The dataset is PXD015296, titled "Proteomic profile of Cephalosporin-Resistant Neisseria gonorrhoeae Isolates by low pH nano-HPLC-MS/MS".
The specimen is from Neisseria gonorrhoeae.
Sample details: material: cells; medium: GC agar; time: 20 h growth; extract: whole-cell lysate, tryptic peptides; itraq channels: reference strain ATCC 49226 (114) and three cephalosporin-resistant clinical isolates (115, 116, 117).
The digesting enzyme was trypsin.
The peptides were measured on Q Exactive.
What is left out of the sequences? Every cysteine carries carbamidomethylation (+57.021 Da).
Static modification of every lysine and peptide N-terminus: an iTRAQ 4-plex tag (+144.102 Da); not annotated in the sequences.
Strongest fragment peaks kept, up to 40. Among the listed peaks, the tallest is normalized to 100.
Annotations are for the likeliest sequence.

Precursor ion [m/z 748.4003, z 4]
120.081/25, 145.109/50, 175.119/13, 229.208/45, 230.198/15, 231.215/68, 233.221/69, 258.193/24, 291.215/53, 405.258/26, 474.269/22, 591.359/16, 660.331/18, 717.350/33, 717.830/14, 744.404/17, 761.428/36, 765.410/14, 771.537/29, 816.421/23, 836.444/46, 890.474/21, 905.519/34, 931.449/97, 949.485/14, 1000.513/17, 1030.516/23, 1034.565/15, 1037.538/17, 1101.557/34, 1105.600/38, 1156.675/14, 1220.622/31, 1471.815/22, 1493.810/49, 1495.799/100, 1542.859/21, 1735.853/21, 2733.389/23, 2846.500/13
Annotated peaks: 175.119 is y1, 905.519 is y6, 1034.565 is y7, 1105.600 is y8, 1220.622 is y9, 1735.853 is y14, 2733.389 is y22, 258.193 is b1, 771.537 is b5, 1156.675 is b8, 1471.815 is b11, 1542.859 is b12, 836.444 is b13++, 230.198 is a1, 1495.799 is parent++, 145.109 is whole tag
Peptide candidates:
#1 IVAAKPQCVSEAEVDAETVEKER (near certain)
Modified residues: only the fixed ones
Chemical formula: C119[13C]9H216N33[15N]3O43S
Precursor mass error: -1.2 ppm
Backbone bonds with an ion: 12 of 22
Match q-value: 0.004
Source protein: Elongation factor Ts (tsf, Q5F5F4)
Species: Neisseria gonorrhoeae
Precursor neutral mass: 2989.572 Da
Order taken from the database: V2-K5, P6-C8, S10-E11, T18-E22